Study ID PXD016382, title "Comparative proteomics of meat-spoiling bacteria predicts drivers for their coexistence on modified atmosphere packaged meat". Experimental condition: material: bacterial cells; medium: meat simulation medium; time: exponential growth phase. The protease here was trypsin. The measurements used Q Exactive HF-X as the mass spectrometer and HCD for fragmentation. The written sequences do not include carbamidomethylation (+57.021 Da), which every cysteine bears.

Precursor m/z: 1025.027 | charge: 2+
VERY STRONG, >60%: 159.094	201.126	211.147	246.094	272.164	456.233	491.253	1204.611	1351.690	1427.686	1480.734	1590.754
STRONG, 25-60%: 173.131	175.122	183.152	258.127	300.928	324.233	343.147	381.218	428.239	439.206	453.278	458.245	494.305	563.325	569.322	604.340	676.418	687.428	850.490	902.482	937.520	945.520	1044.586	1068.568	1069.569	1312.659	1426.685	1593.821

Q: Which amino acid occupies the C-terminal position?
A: Lysine, symbol K.

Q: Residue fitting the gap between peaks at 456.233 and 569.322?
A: The gap comes to 113.089. The residue that fits is leucine or isoleucine (L/I), residue mass 113.084.

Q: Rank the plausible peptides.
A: MNPLIEFCVNNLLSGAEK (very strong, 99%)

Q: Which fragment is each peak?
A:
mz,ion
491.253,y5
604.340,y6
945.520,y9
1044.586,y10
1204.611,y11
1351.690,y12
1480.734,y13
1593.821,y14
902.482,y16²⁺
246.094,b2
343.147,b3
456.233,b4
569.322,b5
439.206,b4-NH3
428.239,a4
324.233,int(PLI)
453.278,int(PLIE)
Likely also present: TVAWYDNEMSYTAQLVR, charge 2, m/z 1023.99; its peaks: y1 175.122, b2 201.126, b3 272.164, b4 458.245, y6 687.428, y7 850.490, y8 937.520, y9 1068.568, y12 1426.685